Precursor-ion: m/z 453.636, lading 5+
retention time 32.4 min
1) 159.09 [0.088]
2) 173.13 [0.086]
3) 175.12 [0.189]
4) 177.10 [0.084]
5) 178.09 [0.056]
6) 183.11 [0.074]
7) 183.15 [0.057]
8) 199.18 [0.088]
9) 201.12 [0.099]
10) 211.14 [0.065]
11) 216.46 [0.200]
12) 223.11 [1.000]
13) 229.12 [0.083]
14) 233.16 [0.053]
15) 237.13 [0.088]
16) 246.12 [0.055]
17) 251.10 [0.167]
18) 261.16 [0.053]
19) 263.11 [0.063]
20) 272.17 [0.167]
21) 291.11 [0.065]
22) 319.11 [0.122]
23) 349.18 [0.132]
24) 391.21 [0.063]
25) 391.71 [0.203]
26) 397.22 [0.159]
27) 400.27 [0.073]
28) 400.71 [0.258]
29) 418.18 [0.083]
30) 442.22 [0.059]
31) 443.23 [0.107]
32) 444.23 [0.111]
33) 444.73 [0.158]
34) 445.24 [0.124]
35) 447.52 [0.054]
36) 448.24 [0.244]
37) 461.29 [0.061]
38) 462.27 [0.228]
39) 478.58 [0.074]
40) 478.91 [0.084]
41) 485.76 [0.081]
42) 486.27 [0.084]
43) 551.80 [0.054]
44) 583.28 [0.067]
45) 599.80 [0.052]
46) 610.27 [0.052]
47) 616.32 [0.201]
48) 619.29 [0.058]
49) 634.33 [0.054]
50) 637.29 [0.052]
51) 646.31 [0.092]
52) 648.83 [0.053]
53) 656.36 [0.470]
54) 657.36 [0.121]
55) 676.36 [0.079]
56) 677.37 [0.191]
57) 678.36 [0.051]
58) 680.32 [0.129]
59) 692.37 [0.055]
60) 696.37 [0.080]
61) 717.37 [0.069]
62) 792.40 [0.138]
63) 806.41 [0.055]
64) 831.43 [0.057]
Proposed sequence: [+42.0106]-EHGPVGLVHVGAHTNTTDKPR
How sure: less likely
Explained peaks:
1) 159.09 [0.088] = unassigned
2) 173.13 [0.086] = unassigned
3) 175.12 [0.189] = y1
4) 177.10 [0.084] = unassigned
5) 178.09 [0.056] = unassigned
6) 183.11 [0.074] = unassigned
7) 183.15 [0.057] = unassigned
8) 199.18 [0.088] = unassigned
9) 201.12 [0.099] = unassigned
10) 211.14 [0.065] = unassigned
11) 216.46 [0.200] = unassigned
12) 223.11 [1.000] = unassigned
13) 229.12 [0.083] = unassigned
14) 233.16 [0.053] = unassigned
15) 237.13 [0.088] = unassigned
16) 246.12 [0.055] = unassigned
17) 251.10 [0.167] = unassigned
18) 261.16 [0.053] = unassigned
19) 263.11 [0.063] = unassigned
20) 272.17 [0.167] = y2
21) 291.11 [0.065] = b2-H2O
22) 319.11 [0.122] = unassigned
23) 349.18 [0.132] = unassigned
24) 391.21 [0.063] = unassigned
25) 391.71 [0.203] = unassigned
26) 397.22 [0.159] = unassigned
27) 400.27 [0.073] = y3
28) 400.71 [0.258] = unassigned
29) 418.18 [0.083] = unassigned
30) 442.22 [0.059] = unassigned
31) 443.23 [0.107] = unassigned
32) 444.23 [0.111] = unassigned
33) 444.73 [0.158] = unassigned
34) 445.24 [0.124] = unassigned
35) 447.52 [0.054] = unassigned
36) 448.24 [0.244] = unassigned
37) 461.29 [0.061] = unassigned
38) 462.27 [0.228] = unassigned
39) 478.58 [0.074] = b14(3+)
40) 478.91 [0.084] = b14(3+)+i
41) 485.76 [0.081] = unassigned
42) 486.27 [0.084] = unassigned
43) 551.80 [0.054] = unassigned
44) 583.28 [0.067] = unassigned
45) 599.80 [0.052] = unassigned
46) 610.27 [0.052] = unassigned
47) 616.32 [0.201] = unassigned
48) 619.29 [0.058] = b6
49) 634.33 [0.054] = unassigned
50) 637.29 [0.052] = unassigned
51) 646.31 [0.092] = unassigned
52) 648.83 [0.053] = y12(2+)
53) 656.36 [0.470] = unassigned
54) 657.36 [0.121] = unassigned
55) 676.36 [0.079] = unassigned
56) 677.37 [0.191] = unassigned
57) 678.36 [0.051] = unassigned
58) 680.32 [0.129] = unassigned
59) 692.37 [0.055] = unassigned
60) 696.37 [0.080] = unassigned
61) 717.37 [0.069] = y6
62) 792.40 [0.138] = unassigned
63) 806.41 [0.055] = unassigned
64) 831.43 [0.057] = b8

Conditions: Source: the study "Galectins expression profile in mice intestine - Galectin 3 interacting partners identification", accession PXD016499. The sample originates from Mus musculus. Sample details: strain: C57BL/6; material: jejunum enterocytes. The proteins underwent trypsin digestion. Fragmentation by HCD.